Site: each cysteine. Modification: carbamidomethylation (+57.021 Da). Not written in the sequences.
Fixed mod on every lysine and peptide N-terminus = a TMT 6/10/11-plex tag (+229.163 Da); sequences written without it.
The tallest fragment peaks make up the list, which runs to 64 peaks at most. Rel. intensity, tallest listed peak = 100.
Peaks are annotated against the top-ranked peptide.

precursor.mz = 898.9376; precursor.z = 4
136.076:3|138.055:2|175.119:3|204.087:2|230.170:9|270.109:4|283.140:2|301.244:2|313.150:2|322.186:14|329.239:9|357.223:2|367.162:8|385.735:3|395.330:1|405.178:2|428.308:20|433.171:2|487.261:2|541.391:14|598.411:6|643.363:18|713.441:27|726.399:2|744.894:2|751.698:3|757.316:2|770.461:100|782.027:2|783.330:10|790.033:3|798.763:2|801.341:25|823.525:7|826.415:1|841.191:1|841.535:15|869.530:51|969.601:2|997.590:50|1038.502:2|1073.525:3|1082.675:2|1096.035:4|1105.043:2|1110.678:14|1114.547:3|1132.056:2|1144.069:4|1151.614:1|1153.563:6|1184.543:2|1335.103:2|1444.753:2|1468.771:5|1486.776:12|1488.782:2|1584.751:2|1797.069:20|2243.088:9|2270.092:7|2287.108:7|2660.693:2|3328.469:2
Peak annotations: 770.461: b_6 | 713.441: b_5 | 541.391: b_3 | 322.186: y_2 | 230.170: intact tag | 175.119: y_1 | 313.150: int(GGTP)
Candidate: LVVDGGTPVSGFGFRCPQEMFQRMEDTFR
ID confidence: 60%

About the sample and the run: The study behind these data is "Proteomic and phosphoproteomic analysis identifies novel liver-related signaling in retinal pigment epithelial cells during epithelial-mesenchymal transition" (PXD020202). Derived from Homo sapiens. Experimental condition: strain: hiPSC-derived retinal pigment epithelium (from IMR-90 fibroblast iPSCs); material: cells. The protein sample was treated with trypsin for digestion. Analysis was carried out on Q Exactive. Processing: isotope clusters collapsed and converted to charge 1; other peaks left as measured.